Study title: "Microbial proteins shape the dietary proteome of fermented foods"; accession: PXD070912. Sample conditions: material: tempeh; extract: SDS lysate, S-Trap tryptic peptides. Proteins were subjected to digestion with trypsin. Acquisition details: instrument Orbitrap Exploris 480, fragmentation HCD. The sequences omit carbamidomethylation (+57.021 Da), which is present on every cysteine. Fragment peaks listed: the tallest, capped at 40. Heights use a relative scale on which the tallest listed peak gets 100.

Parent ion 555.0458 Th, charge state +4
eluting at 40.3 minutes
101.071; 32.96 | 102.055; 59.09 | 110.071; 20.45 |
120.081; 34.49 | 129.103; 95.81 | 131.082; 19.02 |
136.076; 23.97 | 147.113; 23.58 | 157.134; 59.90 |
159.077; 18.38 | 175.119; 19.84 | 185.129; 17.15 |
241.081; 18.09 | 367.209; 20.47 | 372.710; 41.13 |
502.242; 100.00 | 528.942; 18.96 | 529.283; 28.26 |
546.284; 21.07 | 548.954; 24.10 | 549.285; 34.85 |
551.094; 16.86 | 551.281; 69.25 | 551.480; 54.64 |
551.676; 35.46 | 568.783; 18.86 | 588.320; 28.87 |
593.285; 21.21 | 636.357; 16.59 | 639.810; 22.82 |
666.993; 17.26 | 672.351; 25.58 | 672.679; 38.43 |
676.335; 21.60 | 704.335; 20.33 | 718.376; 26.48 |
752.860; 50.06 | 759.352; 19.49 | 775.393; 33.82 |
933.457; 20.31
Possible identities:
1. ALQKIMDNQSEQLEGKEKK, weak
Measured neutral mass: 2216.154 Da
Fragment annotation:
101.071; 32.96 [imm(Q)] | 102.055; 59.09 [imm(E)] | 110.071; 20.45 [?] |
120.081; 34.49 [?] | 129.103; 95.81 [y1-H2O+] | 131.082; 19.02 [?] |
136.076; 23.97 [?] | 147.113; 23.58 [y1+] | 157.134; 59.90 [a2+] |
159.077; 18.38 [?] | 175.119; 19.84 [?] | 185.129; 17.15 [b2+] |
241.081; 18.09 [?] | 367.209; 20.47 [?] | 372.710; 41.13 [?] |
502.242; 100.00 [?] | 528.942; 18.96 [?] | 529.283; 28.26 [?] |
546.284; 21.07 [?] | 548.954; 24.10 [?] | 549.285; 34.85 [?] |
551.094; 16.86 [?] | 551.281; 69.25 [?] | 551.480; 54.64 [?] |
551.676; 35.46 [?] | 568.783; 18.86 [?] | 588.320; 28.87 [y10++] |
593.285; 21.21 [?] | 636.357; 16.59 [?] | 639.810; 22.82 [?] |
666.993; 17.26 [?] | 672.351; 25.58 [?] | 672.679; 38.43 [?] |
676.335; 21.60 [?] | 704.335; 20.33 [?] | 718.376; 26.48 [?] |
752.860; 50.06 [?] | 759.352; 19.49 [?] | 775.393; 33.82 [?] |
933.457; 20.31 [?]